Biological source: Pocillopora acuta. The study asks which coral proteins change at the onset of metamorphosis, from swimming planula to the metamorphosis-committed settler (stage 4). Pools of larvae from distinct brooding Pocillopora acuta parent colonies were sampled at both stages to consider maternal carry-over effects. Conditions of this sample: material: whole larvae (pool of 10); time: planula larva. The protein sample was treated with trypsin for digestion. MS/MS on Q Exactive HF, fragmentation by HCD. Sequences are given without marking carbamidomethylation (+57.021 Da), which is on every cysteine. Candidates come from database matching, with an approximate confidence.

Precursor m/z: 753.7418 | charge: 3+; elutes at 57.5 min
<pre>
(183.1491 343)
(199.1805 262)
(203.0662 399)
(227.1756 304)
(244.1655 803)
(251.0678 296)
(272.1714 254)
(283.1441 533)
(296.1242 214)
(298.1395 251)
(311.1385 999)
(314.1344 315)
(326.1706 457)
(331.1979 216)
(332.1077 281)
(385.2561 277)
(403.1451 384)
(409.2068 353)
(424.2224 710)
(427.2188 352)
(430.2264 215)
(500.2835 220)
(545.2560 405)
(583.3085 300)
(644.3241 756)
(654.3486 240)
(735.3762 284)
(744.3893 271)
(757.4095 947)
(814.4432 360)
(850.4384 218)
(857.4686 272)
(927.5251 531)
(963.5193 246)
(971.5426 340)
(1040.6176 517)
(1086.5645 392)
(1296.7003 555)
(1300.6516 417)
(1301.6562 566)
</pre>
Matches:
  YFILPESLPLDTLLVDDAPK - 99%
Precursor error: -2.2 ppm; Bond coverage: 11 of 19; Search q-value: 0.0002; Measured neutral mass: 2258.204 Da; Order taken from the database: Y1-F2, L4-S7, P9-L10, T12-L13, D17-A18, P19-K20
Fragment ions: {"int(IL-CO)": 199.1805, "int(IL)": 227.1756, "y2": 244.1655, "a2": 283.1441, "int(PES-H2O)": 296.1242, "b2": 311.1385, "int(PES)": 314.1344, "int(PLD)": 326.1706, "b3": 424.2224, "int(LPES)": 427.2188, "y4": 430.2264, "y5": 545.2560, "y6": 644.3241, "y7": 757.4095, "b7": 850.4384, "b8": 963.5193, "y9": 971.5426, "y10": 1086.5645, "y12": 1296.7003}